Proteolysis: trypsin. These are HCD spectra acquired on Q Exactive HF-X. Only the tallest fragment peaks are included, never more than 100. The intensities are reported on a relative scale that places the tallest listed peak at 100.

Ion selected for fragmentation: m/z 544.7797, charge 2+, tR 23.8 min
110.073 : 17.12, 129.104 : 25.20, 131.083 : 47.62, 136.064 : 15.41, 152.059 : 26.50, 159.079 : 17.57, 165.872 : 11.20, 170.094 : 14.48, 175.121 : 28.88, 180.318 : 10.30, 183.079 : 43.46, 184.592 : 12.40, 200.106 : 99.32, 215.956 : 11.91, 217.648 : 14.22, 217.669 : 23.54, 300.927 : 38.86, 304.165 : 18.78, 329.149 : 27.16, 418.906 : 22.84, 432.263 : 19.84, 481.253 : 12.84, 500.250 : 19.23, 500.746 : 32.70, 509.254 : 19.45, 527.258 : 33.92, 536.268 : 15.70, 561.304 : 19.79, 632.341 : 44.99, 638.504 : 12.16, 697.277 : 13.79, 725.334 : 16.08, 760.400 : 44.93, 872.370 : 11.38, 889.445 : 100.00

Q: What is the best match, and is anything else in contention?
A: AQEQAEKER
Match probability: 99%

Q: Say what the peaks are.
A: 175.121 = y1, 183.079 = b2-NH3, 200.106 = b2, 304.165 = y2, 329.149 = b3, 432.263 = y3, 500.250 = y8-H2O^2+, 500.746 = y8-NH3^2+, 509.254 = y8^2+, 536.268 = precursor-NH3^2+, 561.304 = y4, 632.341 = y5, 760.400 = y6, 889.445 = y7

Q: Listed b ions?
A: b2 and b3.

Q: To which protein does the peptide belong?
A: DUF1351 domain-containing protein (MX635_06125, A0AAW8RAS7, Carnobacterium divergens), residues 242 to 250; it is shared, with other genes numbering 2.